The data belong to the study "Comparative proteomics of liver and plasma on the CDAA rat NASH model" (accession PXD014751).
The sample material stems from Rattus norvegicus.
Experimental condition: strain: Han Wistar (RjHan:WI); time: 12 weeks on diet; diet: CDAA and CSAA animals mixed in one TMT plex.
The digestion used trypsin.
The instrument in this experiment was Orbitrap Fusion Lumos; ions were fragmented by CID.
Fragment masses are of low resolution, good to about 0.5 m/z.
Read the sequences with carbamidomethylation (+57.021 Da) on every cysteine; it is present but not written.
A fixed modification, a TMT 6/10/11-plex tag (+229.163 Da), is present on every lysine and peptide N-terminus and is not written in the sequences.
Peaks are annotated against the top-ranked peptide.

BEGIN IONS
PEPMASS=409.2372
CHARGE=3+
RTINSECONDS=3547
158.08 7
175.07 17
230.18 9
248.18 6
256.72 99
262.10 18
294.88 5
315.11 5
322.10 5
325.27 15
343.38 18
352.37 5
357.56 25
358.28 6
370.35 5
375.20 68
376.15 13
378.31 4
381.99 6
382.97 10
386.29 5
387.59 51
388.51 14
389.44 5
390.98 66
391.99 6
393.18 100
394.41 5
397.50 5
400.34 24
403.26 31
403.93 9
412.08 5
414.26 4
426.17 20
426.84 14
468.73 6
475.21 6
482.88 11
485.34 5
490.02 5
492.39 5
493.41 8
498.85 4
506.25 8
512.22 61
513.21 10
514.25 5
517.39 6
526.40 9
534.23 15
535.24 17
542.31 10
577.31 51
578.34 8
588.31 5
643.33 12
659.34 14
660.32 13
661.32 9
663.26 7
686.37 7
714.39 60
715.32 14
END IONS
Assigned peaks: [(175.07, "y1"), (262.10, "y2"), (375.20, "y3"), (512.22, "y4"), (256.72, "y4^2"), (325.27, "y5^2"), (506.25, "b2"), (577.31, "b3"), (714.39, "b4"), (357.56, "b4^2"), (426.17, "b5^2"), (482.88, "b6^2"), (526.40, "b7^2"), (158.08, "y1-NH3"), (403.26, "prec-H2O^3"), (376.15, "y3+i"), (513.21, "y4+i"), (578.34, "b3+i"), (715.32, "b4+i")]
Assignment: LYAHHLSR (almost certain)
Matched intensity: 49%; Backbone bonds with an ion: 6 of 7; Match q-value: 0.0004; Neutral mass: 1224.690 Da; Residues whose order the peaks leave open: L1-Y2